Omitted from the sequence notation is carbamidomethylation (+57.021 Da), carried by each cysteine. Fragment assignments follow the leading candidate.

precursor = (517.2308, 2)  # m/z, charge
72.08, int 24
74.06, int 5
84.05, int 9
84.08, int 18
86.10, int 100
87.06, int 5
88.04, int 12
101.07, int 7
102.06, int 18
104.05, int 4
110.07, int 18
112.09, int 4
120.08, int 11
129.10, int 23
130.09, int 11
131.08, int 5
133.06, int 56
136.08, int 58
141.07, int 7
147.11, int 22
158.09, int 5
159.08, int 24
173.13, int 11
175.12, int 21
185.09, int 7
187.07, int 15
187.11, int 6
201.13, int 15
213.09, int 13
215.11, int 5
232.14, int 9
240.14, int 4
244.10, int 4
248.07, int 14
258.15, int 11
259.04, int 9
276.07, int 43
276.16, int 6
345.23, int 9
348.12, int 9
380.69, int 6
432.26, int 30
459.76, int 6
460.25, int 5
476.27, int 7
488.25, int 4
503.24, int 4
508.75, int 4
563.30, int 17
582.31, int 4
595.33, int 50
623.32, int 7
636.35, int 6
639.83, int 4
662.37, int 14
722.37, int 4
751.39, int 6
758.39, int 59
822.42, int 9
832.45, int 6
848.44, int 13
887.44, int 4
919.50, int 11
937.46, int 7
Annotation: 86.10 [imm(L/I)]; 88.04 [a1+]; 112.09 [imm(R-NH3)]; 136.08 [imm(Y)]; 158.09 [y1-NH3+]; 173.13 [SI-CO internal]; 175.12 [y1+]; 201.13 [SI internal]; 232.14 [y2+]; 240.14 [SIG-H2O internal]; 248.07 [a2+]; 258.15 [SIG internal]; 276.07 [b2+]; 345.23 [y3+]; 432.26 [y4+]; 595.33 [y5+]; 758.39 [y6+]
Peptide: DCYYSIGR [99%]
Share of listed intensity explained: 48%; Backbone bonds with an ion: 6 of 7; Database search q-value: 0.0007; Organism: Homo sapiens; Termini: one end was not made by the enzyme; Order taken from the database: D1-C2

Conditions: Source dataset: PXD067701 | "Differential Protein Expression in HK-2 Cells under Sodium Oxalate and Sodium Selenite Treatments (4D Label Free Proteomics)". Derived from Homo sapiens. Experimental condition: strain: HK-2; material: cells. The protease here was trypsin. Mass spectrometer Q Exactive, fragmentation HCD.